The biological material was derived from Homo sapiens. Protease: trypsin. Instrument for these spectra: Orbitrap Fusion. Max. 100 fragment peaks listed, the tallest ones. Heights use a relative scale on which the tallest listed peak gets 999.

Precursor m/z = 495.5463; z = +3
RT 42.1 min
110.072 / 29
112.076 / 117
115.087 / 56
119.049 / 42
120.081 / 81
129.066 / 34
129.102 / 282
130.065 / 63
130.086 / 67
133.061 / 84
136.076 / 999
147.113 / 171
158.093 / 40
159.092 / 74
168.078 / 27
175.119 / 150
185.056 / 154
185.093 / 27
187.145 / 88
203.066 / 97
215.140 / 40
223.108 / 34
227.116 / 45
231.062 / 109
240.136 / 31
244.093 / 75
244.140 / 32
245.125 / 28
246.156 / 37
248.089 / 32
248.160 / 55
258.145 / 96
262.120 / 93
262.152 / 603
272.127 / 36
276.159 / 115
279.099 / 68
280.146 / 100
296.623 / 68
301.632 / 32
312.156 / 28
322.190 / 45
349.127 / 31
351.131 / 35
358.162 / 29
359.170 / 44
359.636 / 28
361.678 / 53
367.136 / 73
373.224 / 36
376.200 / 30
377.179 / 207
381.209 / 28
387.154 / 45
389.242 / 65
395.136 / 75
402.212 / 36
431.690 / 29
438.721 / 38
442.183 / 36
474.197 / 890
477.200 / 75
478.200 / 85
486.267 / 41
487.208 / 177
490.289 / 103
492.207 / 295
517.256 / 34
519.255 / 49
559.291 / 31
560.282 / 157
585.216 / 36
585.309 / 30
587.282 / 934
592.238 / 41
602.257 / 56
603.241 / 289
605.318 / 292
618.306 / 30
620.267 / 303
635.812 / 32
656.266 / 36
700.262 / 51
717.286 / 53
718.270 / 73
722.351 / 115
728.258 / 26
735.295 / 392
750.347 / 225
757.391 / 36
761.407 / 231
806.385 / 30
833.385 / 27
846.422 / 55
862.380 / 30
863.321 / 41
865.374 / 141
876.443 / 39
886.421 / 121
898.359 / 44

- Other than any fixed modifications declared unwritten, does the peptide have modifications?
  None to report.

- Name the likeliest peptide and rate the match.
  SRDDLYDQDDSR - confident, 99%

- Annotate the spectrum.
  136.076 = Imm-Y | 587.282 = b5 | 474.197 = b4 | 262.152 = y2 | 735.295 = y6 | 620.267 = y5 | 492.207 = y4 | 603.241 = y5-17 | 750.347 = b6 | 377.179 = y3 | 185.056 = DS-18 internal | 175.119 = y1 | 865.374 = b7 | 722.351 = a6 | 231.062 = DD internal | 203.066 = DS internal | 244.093 = DQ internal | 718.270 = y6-17 | 279.099 = YD internal | 602.257 = y5-18 | 717.286 = y6-18 | 227.116 = b2-17 | 898.359 = y7 | 359.170 = b3 | 158.093 = y1-17 | 244.140 = b2 | 301.632 = y5-18^2 | 359.636 = y6-17^2 | 245.125 = y2-17

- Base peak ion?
  What appears at m/z 136.076 is Imm-Y, namely the immonium ion of tyrosine.

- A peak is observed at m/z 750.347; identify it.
  Ion b6 is the peak at m/z 750.347: the first 6 residues (SRDDLY), charge 1+.

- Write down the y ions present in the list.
  y1, y2, y3, y4, y5, y6 and y7.

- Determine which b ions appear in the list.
  b2, b3, b4, b5, b6 and b7.